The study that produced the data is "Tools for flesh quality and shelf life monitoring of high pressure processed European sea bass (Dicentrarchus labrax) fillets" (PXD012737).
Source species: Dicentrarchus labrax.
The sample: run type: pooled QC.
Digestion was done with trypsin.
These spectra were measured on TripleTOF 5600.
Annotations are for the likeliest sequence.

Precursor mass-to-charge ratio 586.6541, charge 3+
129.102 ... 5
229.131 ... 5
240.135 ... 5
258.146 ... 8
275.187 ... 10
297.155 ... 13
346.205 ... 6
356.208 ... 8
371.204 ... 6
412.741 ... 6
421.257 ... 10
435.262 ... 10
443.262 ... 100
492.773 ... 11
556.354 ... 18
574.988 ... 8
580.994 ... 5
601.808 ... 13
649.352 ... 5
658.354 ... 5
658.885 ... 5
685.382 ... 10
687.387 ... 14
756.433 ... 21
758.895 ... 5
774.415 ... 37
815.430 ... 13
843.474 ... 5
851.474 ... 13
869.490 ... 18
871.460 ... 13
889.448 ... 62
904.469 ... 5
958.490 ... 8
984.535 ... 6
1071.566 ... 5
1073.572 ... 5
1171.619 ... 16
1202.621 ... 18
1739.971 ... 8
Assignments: 346.205 y3 +AQK, 443.262 y4 +P, 687.387 y6 +MI, 774.415 y7 +S, 889.448 y8 +D, 1073.572 y10 +AI, 758.895 y14^2, 815.430 y15^2 +L, 556.354 b5, 685.382 b6 +E, 756.433 b7 +A, 435.262 b8^2 +I, 984.535 b9 +D, 492.773 b9^2, 1071.566 b10 +S, 1202.621 b11 +M, 601.808 b11^2, 658.354 b12^2 +I, 129.102 y1-H2O, 258.146 y2-NH3, 649.352 b12-H2O^2, 297.155 int PAQ
Likeliest peptide: KLEKGEAIDSMIPAQK (secure)
Elemental formula: C76H132N20O25S
From protein: creatine kinase (ckma, A0A8C4GJ74)
Position in protein: 366-381
Residues the ladder does not order: E3-G5, A14-K16